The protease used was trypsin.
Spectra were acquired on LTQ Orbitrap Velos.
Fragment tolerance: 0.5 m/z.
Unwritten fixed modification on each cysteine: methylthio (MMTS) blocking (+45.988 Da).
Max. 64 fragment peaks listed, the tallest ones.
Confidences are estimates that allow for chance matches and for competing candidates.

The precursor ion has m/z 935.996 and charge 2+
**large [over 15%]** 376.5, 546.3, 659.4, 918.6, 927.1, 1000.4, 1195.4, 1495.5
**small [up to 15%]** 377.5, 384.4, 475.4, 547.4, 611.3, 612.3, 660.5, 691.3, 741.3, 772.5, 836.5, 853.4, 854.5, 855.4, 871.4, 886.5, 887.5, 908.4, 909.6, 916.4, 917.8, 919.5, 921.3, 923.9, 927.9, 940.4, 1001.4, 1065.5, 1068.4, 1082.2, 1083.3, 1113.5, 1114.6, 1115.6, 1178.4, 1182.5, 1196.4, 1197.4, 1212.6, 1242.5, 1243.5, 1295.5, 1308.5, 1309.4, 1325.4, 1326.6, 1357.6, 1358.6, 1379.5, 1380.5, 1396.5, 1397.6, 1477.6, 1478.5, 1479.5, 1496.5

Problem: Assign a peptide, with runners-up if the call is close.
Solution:
  QASGGLDELNNILAVTQK (99%)

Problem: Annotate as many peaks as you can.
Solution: 475.4 (y4), 546.3 (y5 +A), 659.4 (y6 +L), 772.5 (y7 +I), 886.5 (y8 +N), 1000.4 (y9 +N), 1113.5 (y10 +L), 1242.5 (y11 +E), 1357.6 (y12 +D), 836.5 (y16²⁺), 871.4 (b9), 1212.6 (b12 +NNI), 1325.4 (b13 +L), 1396.5 (b14 +A), 1495.5 (b15 +V), 611.3 (b7-H2O), 741.3 (b8-NH3), 853.4 (b9-H2O), 1195.4 (b12-NH3), 1308.5 (b13-NH3), 1379.5 (b14-NH3), 1477.6 (b15-H2O), 1478.5 (b15-NH3), 927.1 (prec-H2O²⁺), 547.4 (y5 M+1), 660.5 (y6 M+1), 887.5 (y8 M+1), 1001.4 (y9 M+1), 1114.6 (y10 M+1), 1196.4 (b12-NH3 M+1), 1243.5 (y11 M+1), 1309.4 (b13-NH3 M+1), 1326.6 (b13 M+1), 1358.6 (y12 M+1), 1380.5 (b14-NH3 M+1), 1397.6 (b14 M+1), 1479.5 (b15-NH3 M+1), 1496.5 (b15 M+1)